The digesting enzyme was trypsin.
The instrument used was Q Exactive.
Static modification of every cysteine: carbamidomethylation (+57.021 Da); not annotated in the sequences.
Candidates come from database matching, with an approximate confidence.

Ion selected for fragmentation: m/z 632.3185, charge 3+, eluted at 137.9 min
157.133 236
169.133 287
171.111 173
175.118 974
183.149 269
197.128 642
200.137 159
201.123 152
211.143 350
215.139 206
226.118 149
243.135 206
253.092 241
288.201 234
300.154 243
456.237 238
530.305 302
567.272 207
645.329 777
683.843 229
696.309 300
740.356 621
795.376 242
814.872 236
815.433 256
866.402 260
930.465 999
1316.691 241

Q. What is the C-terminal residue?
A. Residue: arginine (R).

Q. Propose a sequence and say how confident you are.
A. IHDWSGVAVDGLDNLQR
Posterior probability: 0.99

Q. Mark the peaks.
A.
| m/z | ion |
|---|---|
| 171.111 | internal VA |
| 175.118 | y1 |
| 253.092 | internal HD |
| 530.305 | y4 |
| 645.329 | y5 |
| 696.309 | b6 |
| 740.356 | b14++ |
| 795.376 | b7 |
| 815.433 | y7 |
| 866.402 | b8 |
| 930.465 | y8 |

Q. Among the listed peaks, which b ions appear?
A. b6, b7, b8 and b14.